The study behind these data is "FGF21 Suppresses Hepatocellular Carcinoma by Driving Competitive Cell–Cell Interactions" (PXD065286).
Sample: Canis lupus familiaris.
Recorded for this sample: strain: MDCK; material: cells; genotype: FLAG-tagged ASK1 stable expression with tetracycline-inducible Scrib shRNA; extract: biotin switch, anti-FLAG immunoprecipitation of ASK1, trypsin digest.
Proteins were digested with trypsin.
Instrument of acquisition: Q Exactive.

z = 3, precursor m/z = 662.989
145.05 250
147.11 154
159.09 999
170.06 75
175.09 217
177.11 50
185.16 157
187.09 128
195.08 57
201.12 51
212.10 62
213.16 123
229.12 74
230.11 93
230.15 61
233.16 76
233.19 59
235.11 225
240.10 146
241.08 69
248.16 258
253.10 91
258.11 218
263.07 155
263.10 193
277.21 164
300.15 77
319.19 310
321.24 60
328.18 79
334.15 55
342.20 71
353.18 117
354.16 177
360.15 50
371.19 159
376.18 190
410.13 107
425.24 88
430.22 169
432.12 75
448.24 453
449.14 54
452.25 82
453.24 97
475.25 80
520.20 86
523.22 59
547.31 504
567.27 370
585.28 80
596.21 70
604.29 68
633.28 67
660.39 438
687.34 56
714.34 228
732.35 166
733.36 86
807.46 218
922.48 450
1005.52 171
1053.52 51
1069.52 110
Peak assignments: 147.11 -> y(1), 248.16 -> y(2), 319.19 -> y(3), 448.24 -> y(4), 547.31 -> y(5), 660.39 -> y(6), 807.46 -> y(7), 922.48 -> y(8), 1069.52 -> y(9), 258.11 -> b(2), 371.19 -> b(3), 585.28 -> b(5), 732.35 -> b(6), 230.15 -> y(2)-H2O, 430.22 -> y(4)-H2O, 240.10 -> b(2)-H2O, 241.08 -> b(2)-NH3, 353.18 -> b(3)-H2O, 354.16 -> b(3)-NH3, 452.25 -> b(4)-H2O, 453.24 -> b(4)-NH3, 567.27 -> b(5)-H2O, 714.34 -> b(6)-H2O, 230.11 -> a(2), 185.16 -> int(LV-CO), 201.12 -> int(VE-CO), 213.16 -> int(LV), 229.12 -> int(VE), 235.11 -> int(DF-CO), 263.07 -> int(M[+15.9949]D), 263.10 -> int(DF), 300.15 -> int(VEA), 328.18 -> int(LVD), 334.15 -> int(FW), 342.20 -> int(ELV), 376.18 -> int(DFL), 410.13 -> int(M[+15.9949]DF), 449.14 -> int(WM[+15.9949]D), 475.25 -> int(LVDF), 523.22 -> int(M[+15.9949]DFL), 596.21 -> int(DFWM[+15.9949]), 159.09 -> imm W
Putative peptide: QELVDFWM[+15.9949]DFLVEATK, secure, 98%
Backbone bonds with an ion: 13 of 15 | Protein: mitogen-activated protein kinase kinase kinase (MAP3K5, A0A8C0M897) | Position in protein: 528-543 | Species: Canis lupus | Measured neutral mass: 1985.945 Da | Order taken from the database: Q1-E2, V4-D5